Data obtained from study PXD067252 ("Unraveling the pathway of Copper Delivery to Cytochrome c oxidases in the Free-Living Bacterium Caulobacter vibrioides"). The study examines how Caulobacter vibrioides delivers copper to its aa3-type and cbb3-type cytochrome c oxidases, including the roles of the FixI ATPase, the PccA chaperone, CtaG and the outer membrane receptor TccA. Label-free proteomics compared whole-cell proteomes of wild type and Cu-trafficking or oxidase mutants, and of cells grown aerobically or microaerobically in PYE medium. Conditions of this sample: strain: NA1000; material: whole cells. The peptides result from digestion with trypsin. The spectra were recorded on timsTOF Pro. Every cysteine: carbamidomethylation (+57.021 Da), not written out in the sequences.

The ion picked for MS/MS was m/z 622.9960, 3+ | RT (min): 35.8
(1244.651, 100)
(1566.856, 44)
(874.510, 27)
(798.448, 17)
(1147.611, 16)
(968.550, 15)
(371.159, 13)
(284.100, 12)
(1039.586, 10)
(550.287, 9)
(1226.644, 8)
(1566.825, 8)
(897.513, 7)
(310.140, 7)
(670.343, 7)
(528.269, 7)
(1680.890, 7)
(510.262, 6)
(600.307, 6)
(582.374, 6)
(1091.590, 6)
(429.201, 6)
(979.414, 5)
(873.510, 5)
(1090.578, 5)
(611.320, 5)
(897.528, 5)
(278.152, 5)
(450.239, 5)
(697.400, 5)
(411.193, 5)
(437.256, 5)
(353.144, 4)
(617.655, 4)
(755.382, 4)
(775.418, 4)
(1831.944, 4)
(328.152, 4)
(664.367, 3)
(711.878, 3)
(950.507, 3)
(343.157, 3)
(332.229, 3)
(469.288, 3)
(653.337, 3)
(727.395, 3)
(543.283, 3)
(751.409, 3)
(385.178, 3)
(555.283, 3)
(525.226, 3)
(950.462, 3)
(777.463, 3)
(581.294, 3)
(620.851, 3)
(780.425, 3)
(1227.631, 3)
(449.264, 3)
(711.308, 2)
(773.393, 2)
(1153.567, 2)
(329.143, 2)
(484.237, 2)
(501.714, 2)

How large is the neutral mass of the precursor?
1865.966 Da, which is the difference m/z − 1.00728 multiplied by 3.

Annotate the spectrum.
332.229 y(3), 469.288 y(4), 582.374 y(5), 697.400 y(6), 798.448 y(7), 897.513 y(8), 449.264 y(8)++, 968.550 y(9), 1039.586 y(10), 1566.856 y(15), 1680.890 y(16), 775.418 y(15)-NH3++, 284.100 b(2)-NH3, 711.308 b(6)-H2O, 1153.567 b(11)-NH3, 310.140 int(PTE-H2O), 328.152 int(PTE), 429.201 int(PTET), 528.269 int(PTETV)

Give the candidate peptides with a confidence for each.
1. WNPTETVAAVTDLHGKK [secure]